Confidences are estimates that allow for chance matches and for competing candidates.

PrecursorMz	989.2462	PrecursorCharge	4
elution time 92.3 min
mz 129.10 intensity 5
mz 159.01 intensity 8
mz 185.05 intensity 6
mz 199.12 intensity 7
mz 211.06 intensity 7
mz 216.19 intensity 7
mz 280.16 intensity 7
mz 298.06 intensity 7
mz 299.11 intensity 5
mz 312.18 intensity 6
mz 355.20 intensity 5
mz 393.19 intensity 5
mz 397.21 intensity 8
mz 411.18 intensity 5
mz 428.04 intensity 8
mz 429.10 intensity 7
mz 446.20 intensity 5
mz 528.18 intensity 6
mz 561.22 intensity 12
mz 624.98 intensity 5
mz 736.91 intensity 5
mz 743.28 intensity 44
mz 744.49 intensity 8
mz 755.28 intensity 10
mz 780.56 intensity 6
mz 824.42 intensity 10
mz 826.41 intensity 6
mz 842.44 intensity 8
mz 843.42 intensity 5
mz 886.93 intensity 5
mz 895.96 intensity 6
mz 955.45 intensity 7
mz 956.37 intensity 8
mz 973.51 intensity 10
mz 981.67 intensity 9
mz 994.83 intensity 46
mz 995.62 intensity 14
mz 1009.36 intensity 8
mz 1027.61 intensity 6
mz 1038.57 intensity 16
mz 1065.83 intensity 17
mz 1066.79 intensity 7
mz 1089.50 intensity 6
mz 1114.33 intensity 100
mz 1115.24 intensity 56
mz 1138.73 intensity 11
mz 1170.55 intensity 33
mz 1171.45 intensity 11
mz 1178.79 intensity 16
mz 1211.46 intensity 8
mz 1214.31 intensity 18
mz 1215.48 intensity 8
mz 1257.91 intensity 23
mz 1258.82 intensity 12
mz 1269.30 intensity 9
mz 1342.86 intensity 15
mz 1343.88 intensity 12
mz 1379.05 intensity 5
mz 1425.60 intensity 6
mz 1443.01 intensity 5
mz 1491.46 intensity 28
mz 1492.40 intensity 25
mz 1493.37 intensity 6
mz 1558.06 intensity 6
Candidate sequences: {"QSTEPSIVMPSIGLSAEPPAPKEPKDWFIEMPTESK": 0.90}
Chemical formula: C177H277N41O57S2
Calculated mass: 3952.9478 Da
Mass error: +2.0 ppm
Explained intensity: 56%
Cleavages seen: 13 of 35
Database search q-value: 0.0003
Precursor neutral mass: 3952.956 Da
Order not shown by the fragments: Q1-E4, P5-I7, S11-I12, G13-L14, S15-A16, P19-A20, P21-I29, E30-M31, P32-K36
Peaks accounted for:
y19²⁺	1114.33
y27³⁺	994.83
b7	743.28
y32³⁺	1170.55
y27²⁺	1491.46
y22²⁺	1257.91
y21²⁺ or b24-NH3²⁺	1214.31
y18²⁺	1065.83
y28³⁺	1038.57
y20²⁺	1178.79
y24²⁺	1342.86
y5	561.22
b8-H2O	824.42
b9	973.51
y16²⁺	981.67
b8	842.44
b4-H2O	428.04
imm(W)	159.01
b9-H2O	955.45
b2-NH3	199.12
b8 iso1	843.42
y7²⁺	411.18
y1-H2O	129.10
y26²⁺	1443.01

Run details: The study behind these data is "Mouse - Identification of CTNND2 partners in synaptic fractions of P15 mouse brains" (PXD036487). The sample was taken from Mus musculus. Sample details: strain: Swiss; material: brain synaptic membrane fraction; time: postnatal day 15. For digestion, trypsin was used. Recorded with HCD fragmentation (instrument: Orbitrap Fusion). Fragment m/z values are accurate only to about 0.5.